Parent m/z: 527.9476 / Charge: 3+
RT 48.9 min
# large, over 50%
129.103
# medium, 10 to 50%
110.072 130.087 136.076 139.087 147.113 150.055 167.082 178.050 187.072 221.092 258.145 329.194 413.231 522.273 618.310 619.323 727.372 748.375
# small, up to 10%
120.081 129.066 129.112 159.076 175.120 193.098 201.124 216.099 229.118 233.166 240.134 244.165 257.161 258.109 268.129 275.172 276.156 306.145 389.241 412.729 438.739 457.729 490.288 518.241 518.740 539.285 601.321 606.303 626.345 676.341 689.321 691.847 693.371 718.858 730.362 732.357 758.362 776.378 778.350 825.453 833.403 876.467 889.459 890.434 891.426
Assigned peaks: {"y1": 147.113, "y2": 275.172, "y6": 776.378, "y7": 889.459, "y11++": 691.847, "y12++": 727.372, "b6": 693.371, "y1-H2O": 129.103, "y1-NH3": 130.087, "y2-H2O": 257.161, "y2-NH3": 258.145, "y6-H2O": 758.362, "y12-NH3++": 718.858, "b5-NH3": 539.285, "b6-NH3": 676.341, "precursor-NH3+++": 522.273, "immonium H": 110.072}
Sequences that fit: {"KADIQHLEEDKQK": "confident"}
Calculated mass: 1580.8158 Da; Precursor error: +3.2 ppm; Backbone bonds with an ion: 6 of 12; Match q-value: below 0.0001; Source protein: Centrosomal protein of 55 kDa (Cep55, Q8BT07); Position in protein: 287-299; Organism: Mus musculus; Observed mass: 1580.821 Da; Order not shown by the fragments: D3-H6, E8-K11

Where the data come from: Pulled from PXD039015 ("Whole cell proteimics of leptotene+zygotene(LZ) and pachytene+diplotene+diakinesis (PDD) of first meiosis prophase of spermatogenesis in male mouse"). The biological material was derived from Mus musculus. Digestion protease: trypsin. Acquisition details: instrument Q Exactive Plus, fragmentation HCD.